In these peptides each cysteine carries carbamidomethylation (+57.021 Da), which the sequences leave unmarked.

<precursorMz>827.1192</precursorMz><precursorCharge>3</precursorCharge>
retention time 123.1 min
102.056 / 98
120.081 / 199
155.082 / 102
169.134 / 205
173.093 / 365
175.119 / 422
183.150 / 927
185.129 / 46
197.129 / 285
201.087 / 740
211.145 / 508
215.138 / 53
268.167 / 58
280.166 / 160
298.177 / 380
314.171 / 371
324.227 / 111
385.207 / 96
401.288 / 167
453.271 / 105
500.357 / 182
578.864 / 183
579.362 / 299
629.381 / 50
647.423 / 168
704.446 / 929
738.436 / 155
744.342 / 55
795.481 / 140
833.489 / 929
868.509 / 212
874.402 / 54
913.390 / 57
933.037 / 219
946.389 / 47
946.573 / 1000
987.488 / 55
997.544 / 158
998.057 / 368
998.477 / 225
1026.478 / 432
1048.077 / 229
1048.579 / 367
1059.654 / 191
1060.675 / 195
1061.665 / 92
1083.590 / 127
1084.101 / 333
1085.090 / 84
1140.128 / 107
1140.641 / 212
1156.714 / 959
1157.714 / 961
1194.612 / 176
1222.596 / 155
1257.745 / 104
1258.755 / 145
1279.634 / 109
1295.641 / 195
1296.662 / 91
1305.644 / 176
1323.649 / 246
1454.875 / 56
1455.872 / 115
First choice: no confident match
Neutral mass: 2478.336 Da

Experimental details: The specimen is from Homo sapiens. Sample conditions: strain: HCT116; material: cells; genotype: PSMD6-EGFP-3xFLAG knock-in (homozygous); treatment: formaldehyde cross-linking 0.2%; extract: anti-FLAG pull-down, FLAG peptide elution. The sample was digested using trypsin. Which instrument and fragmentation? Q Exactive and HCD.